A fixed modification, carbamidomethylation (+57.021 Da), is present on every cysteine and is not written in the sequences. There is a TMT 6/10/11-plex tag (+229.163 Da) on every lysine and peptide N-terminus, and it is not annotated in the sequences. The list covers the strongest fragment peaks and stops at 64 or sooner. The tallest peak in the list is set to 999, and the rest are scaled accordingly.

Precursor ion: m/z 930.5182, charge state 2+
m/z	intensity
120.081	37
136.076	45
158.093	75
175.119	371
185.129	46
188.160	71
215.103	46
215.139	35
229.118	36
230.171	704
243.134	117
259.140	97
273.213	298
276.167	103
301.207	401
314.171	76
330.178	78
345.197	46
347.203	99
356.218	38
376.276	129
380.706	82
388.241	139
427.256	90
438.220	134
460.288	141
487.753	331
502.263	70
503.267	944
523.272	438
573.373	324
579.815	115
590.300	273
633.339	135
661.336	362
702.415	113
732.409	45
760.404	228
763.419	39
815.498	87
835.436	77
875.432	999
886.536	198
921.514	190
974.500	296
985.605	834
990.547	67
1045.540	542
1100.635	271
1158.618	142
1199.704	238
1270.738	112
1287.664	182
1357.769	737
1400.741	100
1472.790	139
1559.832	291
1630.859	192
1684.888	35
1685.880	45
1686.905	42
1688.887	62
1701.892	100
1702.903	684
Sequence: ASDSAVDVAIEILATR [confident, 99%]
Modifications: only the fixed ones
Formula: C77[13C]4H139N20[15N]O28
Calculated monoisotopic mass: 1859.0203 Da
Precursor error: +0.8 ppm
Share of listed intensity explained: 79%
Backbone bonds with an ion: 15 of 15
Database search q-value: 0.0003
Explained peaks:
120.081	37	unknown
136.076	45	unknown
158.093	75	y1-NH3
175.119	371	y1
185.129	46	internal AI
188.160	71	unknown
215.103	46	internal VD
215.139	35	internal IE-CO
229.118	36	unknown
230.171	704	tag ion
243.134	117	internal IE
259.140	97	y2-NH3
273.213	298	a1
276.167	103	y2
301.207	401	b1
314.171	76	internal VDV
330.178	78	y3-NH3
345.197	46	unknown
347.203	99	y3
356.218	38	internal IEI
376.276	129	unknown
380.706	82	unknown
388.241	139	b2
427.256	90	internal AIEI
438.220	134	unknown
460.288	141	y4
487.753	331	unknown
502.263	70	unknown
503.267	944	b3
523.272	438	unknown
573.373	324	y5
579.815	115	unknown
590.300	273	b4
633.339	135	a5
661.336	362	b5
702.415	113	y6
732.409	45	a6
760.404	228	b6
763.419	39	unknown
815.498	87	y7
835.436	77	unknown
875.432	999	b7
886.536	198	y8
921.514	190	prec-H2O++
974.500	296	b8
985.605	834	y9
990.547	67	unknown
1045.540	542	b9
1100.635	271	y10
1158.618	142	b10
1199.704	238	y11
1270.738	112	y12
1287.664	182	b11
1357.769	737	y13
1400.741	100	b12
1472.790	139	y14
1559.832	291	y15
1630.859	192	unknown
1684.888	35	unknown
1685.880	45	unknown
1686.905	42	unknown
1688.887	62	unknown
1701.892	100	unknown
1702.903	684	unknown

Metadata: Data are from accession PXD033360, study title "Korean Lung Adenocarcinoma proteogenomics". The sample comes from Homo sapiens. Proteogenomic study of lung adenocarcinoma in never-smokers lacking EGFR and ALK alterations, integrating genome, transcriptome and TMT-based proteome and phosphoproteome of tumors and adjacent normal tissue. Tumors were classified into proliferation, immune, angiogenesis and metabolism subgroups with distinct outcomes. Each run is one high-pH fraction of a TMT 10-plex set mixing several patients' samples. Recorded for this sample: material: lung tissue; clinical group: never-smoker lung adenocarcinoma without EGFR or ALK alteration; extract: tryptic peptides, high-pH reversed-phase fraction, global proteome; fraction: 12. Proteins were subjected to digestion with trypsin. The instrument was Q Exactive, and the fragmentation method was HCD.